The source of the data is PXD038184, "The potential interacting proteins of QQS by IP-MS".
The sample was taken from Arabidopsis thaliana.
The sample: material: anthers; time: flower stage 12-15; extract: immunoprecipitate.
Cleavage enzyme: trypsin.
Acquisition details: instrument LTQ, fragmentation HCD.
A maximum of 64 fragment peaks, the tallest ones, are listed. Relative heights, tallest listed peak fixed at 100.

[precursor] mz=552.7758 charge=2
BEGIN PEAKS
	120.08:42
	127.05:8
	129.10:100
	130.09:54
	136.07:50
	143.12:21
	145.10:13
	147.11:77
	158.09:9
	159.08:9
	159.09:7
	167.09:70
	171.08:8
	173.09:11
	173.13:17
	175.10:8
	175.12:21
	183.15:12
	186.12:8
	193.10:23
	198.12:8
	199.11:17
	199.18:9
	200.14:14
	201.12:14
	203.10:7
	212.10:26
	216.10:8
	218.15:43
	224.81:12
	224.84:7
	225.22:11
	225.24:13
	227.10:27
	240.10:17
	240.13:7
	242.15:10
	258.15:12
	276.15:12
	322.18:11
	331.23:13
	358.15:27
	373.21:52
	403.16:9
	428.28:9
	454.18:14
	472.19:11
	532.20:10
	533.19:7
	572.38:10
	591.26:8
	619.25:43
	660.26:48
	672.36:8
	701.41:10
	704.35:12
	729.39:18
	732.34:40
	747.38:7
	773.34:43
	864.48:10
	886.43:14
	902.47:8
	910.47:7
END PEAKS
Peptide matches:
#1 H(cam)YNFLPEK (confidence 60%)
#2 (cam)-HYNFLPEK (confidence 30%)
Observed mass: 1103.537 Da
Annotated peaks under the best match: y1 at 147.11; y2 at 276.15; y3 at 373.21; y7 at 910.47; b2 at 358.15; b3 at 472.19; b4 at 619.25; b5 at 732.34; y1-H2O at 129.10; y1-NH3 at 130.09; y2-H2O at 258.15; y6-H2O at 729.39; b3-H2O at 454.18; a1 at 167.09; a5 at 704.35; int(PE-CO) at 199.11; int(PE) at 227.10; F immonium at 120.08; Y immonium at 136.07